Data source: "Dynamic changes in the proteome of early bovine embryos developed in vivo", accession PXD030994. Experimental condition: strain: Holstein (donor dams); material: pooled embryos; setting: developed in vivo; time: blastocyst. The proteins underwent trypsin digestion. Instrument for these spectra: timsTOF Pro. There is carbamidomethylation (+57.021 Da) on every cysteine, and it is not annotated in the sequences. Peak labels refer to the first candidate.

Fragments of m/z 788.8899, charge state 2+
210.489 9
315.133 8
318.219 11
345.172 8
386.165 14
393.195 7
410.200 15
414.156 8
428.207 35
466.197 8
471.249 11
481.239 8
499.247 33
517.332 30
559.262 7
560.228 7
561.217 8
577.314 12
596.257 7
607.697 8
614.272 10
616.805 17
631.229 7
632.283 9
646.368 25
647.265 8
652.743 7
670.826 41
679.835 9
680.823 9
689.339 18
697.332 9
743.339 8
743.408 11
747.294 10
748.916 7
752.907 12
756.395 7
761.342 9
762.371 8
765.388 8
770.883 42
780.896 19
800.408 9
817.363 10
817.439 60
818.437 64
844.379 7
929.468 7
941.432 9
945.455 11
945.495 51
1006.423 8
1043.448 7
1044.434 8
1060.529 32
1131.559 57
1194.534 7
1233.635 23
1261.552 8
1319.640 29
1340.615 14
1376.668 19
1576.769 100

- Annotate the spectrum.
  517.332 -> y5, 646.368 -> y6, 817.439 -> y8, 945.495 -> y9, 1060.529 -> y10, 1131.559 -> y11, 616.805 -> y12^2+, 1319.640 -> y13, 1376.668 -> y14, 345.172 -> b4, 632.283 -> b7, 817.363 -> b9, 800.408 -> y8-17, 679.835 -> y14-18^2+, 428.207 -> b5-18, 499.247 -> b6-18, 614.272 -> b7-18, 1576.769 -> parent, 818.437 -> y8 iso1

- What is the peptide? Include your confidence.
  SIGSTADQGNESIVAK (very strong)

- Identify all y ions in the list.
  y5, y6, y8, y9, y10, y11, y12, y13 and y14.